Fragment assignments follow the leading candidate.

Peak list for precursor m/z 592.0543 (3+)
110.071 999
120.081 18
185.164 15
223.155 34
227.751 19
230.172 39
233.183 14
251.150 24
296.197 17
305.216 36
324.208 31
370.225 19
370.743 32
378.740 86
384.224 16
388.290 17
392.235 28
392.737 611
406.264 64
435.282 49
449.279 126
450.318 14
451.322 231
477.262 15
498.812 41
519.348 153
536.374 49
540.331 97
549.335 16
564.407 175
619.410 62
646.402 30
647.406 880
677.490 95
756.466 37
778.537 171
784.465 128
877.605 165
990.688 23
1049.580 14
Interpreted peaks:
451.322: y_1+ +K(tmtpro)
564.407: y_2+ +L
677.490: y_3+ +L
778.537: y_4+ +T
877.605: y_5+ +V
990.688: y_6+ +I
406.264: b_1+ +(tmtpro)-T
519.348: b_2+ +L
647.406: b_3+ +Q
784.465: b_4+ +H
392.737: b_4++
449.279: b_5++ +I
498.812: b_6++ +V
549.335: b_7++ +T
384.224: b_4-NH3++
540.331: b_7-H2O++
619.410: a_3+
756.466: a_4+
223.155: int HI-CO
251.150: int HI
110.071: Imm-H
305.216: tag ion
Call: (tmtpro)-TLQHIVTLLK(tmtpro) (very high)
Modified residues: a TMTpro tag on the N-terminus and a TMTpro tag on K10 | Error: +2.1 ppm | Protein match: Conserved oligomeric Golgi complex subunit 7 (COG7, P83436) | Position in protein: 732-741 | Organism: Homo sapiens

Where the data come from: Sample origin: Homo sapiens. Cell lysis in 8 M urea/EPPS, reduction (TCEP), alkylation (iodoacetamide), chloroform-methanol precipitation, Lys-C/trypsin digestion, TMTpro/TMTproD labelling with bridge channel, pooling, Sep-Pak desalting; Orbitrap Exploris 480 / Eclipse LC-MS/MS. Recorded for this sample: material: cells. Proteolysis was carried out with trypsin. Precursor fragmentation: HCD.